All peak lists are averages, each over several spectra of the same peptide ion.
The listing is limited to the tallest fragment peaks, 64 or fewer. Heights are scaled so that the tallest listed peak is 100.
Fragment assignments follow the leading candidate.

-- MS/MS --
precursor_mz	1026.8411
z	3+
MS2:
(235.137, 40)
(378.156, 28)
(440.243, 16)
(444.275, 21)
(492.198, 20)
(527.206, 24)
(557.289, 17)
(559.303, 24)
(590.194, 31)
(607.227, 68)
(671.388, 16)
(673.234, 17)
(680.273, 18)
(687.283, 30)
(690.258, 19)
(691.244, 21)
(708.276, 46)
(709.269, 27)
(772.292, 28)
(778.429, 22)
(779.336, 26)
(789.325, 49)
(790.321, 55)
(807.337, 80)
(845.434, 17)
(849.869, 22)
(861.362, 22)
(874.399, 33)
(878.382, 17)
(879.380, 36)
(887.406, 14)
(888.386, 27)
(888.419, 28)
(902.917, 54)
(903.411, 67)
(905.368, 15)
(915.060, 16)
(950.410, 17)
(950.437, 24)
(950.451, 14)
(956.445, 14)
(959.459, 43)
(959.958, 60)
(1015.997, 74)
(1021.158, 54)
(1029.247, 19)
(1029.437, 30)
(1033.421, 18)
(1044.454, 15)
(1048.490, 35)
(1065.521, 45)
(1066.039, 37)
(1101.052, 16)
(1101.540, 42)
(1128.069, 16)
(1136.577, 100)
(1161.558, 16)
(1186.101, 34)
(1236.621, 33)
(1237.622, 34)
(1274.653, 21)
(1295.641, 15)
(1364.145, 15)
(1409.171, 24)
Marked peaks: y22++ = 1136.577 | b7 = 807.337 | y19++ = 1015.997 | b5 = 607.227 | y17++ isotope = 903.411 | y18++ isotope = 959.958 | b7-NH3 = 790.321 | prec-NH3+++ = 1021.158 | y17++ = 902.917 | b7-H2O = 789.325 | b6 = 708.276 | y20++ = 1065.521 | y18++ = 959.459 | a2 = 235.137 | y20++ isotope = 1066.039 | b10 = 1048.490 | y23++ = 1186.101 | y24++ = 1236.621 | y16++ = 874.399 | b5-NH3 = 590.194 | b3 = 378.156 | b6 isotope = 709.269 | a7 = 779.336 | y5 = 559.303 | b27-H2O++ = 1409.171 | b8-NH3 = 861.362 | b6-NH3 = 691.244 | y4 = 444.275 | b12 = 1274.653 | b4 = 492.198 | b6-H2O = 690.258 | a6 = 680.273 | b8 = 878.382 | y21++ = 1101.052 | b11 = 1161.558 | y22-NH3++ = 1128.069 | y18-H2O++ = 950.451 | y8 = 956.445
Rank 1: YVDNDTVAAVILGTGTNAAYIEHMDSIPK
Match probability: 0.99
Close rivals: n/a
Mods: none
Monoisotopic mass: 3077.5016 Da
Residues the ladder does not order: Y1-D3, T14-I21, E22-M24, S26-K29

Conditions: This one is from Zea mays. The data were collected using CID fragmentation.